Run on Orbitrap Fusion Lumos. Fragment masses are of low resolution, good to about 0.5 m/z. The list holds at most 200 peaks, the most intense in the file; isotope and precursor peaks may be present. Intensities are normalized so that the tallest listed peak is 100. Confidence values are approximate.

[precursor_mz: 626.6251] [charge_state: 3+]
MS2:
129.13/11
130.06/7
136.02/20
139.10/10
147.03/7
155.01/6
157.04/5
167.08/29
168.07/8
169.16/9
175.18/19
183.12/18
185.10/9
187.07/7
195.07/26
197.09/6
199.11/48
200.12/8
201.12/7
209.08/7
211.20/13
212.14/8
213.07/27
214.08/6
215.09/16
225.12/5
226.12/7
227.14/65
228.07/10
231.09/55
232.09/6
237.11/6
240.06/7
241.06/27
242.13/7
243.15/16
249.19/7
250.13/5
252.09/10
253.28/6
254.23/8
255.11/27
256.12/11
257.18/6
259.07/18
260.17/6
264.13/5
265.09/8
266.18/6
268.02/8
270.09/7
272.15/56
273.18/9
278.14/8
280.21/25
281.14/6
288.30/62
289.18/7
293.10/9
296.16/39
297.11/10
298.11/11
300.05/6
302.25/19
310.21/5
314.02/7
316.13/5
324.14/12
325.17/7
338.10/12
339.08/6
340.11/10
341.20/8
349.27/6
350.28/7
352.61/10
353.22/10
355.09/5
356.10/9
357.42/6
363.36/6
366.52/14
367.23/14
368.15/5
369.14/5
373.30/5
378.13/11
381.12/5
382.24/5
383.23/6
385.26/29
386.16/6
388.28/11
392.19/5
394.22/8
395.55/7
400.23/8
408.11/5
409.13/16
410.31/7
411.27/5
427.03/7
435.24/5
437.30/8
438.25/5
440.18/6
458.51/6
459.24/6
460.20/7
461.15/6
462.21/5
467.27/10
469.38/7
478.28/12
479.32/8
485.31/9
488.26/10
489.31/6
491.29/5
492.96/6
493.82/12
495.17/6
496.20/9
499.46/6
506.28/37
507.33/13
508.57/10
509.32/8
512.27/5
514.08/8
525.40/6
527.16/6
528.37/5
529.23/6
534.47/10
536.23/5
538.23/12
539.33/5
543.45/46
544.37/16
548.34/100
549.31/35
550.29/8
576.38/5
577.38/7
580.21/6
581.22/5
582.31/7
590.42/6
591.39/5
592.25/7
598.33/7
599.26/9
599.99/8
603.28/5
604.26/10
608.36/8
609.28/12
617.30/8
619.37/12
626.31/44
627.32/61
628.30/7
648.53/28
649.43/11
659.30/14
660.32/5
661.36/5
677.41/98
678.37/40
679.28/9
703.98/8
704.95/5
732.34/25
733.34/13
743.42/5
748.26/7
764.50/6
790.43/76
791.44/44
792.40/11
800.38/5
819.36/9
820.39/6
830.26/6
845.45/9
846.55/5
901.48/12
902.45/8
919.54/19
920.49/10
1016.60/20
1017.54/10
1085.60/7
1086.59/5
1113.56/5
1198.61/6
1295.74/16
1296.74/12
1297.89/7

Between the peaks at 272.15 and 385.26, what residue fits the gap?
A residue mass of 113.08, that of leucine or isoleucine (L/I), matches the observed gap of 113.11.

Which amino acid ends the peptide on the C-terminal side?
Arginine (R).

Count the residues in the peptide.
15 residues in total.

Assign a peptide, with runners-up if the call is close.
EEPEPLS[Phospho]PELEYIPR
Confidence: high, 99%

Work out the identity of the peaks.
y1 at 175.18, y2 at 272.15, y3 at 385.26, y4 at 548.34, y5 at 677.41, y6 at 790.43, y7 at 919.54, y8 at 1016.60, b2 at 259.07, b3 at 356.10, b4 at 485.31, b5 at 582.31, y2-NH3 at 255.11, y3-H2O at 367.23, y9-H3PO4 at 1085.60, y9-H3PO4(2+) at 543.45, y10-H3PO4 at 1198.61, y10-H3PO4(2+) at 599.99, y11-H3PO4 at 1295.74, b2-H2O at 241.06, b3-H2O at 338.10, a2 at 231.09, immonium Y at 136.02, y3-H2O isotope at 368.15, y3 isotope at 386.16, y4 isotope at 549.31, y5 isotope at 678.37, y6 isotope at 791.44, y7 isotope at 920.49, y8 isotope at 1017.54, y9-H3PO4 isotope at 1086.59, y11-H3PO4 isotope at 1296.74